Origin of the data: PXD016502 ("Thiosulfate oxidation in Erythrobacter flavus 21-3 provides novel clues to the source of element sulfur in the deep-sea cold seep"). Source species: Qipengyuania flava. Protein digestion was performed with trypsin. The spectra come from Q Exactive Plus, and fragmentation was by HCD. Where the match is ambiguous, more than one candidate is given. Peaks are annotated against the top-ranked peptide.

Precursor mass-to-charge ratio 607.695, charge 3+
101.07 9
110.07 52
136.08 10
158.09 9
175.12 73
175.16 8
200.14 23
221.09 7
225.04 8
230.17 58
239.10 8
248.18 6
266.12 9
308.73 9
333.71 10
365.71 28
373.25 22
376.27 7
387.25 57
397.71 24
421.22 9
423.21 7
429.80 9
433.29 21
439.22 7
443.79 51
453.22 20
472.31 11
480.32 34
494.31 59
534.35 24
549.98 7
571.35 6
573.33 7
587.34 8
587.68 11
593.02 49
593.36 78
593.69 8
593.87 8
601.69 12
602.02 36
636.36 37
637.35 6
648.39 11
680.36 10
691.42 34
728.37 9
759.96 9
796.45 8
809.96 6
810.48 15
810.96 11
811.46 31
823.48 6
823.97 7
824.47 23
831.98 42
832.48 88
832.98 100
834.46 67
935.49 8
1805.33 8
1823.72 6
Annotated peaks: immonium Q 101.07; immonium H 110.07; y1-NH3 158.09; y1 175.12; whole tag 230.17; int. HQ 266.12; b3++ 387.25; y3-NH3 423.21; b4++ 443.79; b5++ 494.31; b7++ 593.36; p-H2O+++ 601.69; p-NH3+++ 602.02; y5 636.36; b9++ 691.42; b10++ 759.96; b11++ 823.97; y7 834.46; y8 935.49
Putative peptide: [TMT6plex]-GK[TMT6plex]ELTPTPVHQR
Est. probability: 99%
Alternative assignments: -
Modifications: a TMT 6/10/11-plex tag on the N-terminus and a TMT 6/10/11-plex tag on K2 | Formula: C75[13C]8H139N21[15N]2O22 | Calculated monoisotopic mass: 1820.0674 Da | Share of listed intensity explained: 46% | Bond coverage: 7 of 11 | Residues whose order the peaks leave open: G1-E3, P6-T7, P8-V9